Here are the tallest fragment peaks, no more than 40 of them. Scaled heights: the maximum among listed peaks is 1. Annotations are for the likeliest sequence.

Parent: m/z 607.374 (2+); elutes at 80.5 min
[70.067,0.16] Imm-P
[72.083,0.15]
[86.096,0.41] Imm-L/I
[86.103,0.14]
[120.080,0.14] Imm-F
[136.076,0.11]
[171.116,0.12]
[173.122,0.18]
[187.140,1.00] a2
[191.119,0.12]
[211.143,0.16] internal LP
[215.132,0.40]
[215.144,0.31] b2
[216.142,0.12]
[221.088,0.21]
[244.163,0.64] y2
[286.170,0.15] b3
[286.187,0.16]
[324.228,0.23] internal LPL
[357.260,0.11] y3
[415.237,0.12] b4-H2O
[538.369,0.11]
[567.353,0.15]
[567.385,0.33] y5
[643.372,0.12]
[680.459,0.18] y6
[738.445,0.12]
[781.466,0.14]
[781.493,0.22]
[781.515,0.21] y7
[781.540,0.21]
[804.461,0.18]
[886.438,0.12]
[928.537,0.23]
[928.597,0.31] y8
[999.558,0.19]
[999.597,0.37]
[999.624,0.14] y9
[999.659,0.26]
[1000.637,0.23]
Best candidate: TLAFTLPLLPK (50%); else TLAFTLPILPK (50%)
Leucine and isoleucine cannot be told apart here.
Observed mass: 1212.733 Da

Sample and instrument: Cells removed by repeated centrifugation and 0.45 µm filtration; vesicles pelleted by ultracentrifugation. Pellets lysed by pressure in n-propanol/ammonium bicarbonate; pressure-cycling trypsin digestion; C18 nano-LC 180 min gradient, TripleTOF 5600 data-dependent MS/MS. The sample: organism: Lactobacillus reuteri; strain: ATCC 23272; material: cell pellet; time: 60 h growth; medium: MRS broth, anaerobic. For digestion, trypsin was used. For these measurements the instrument was TripleTOF 5600.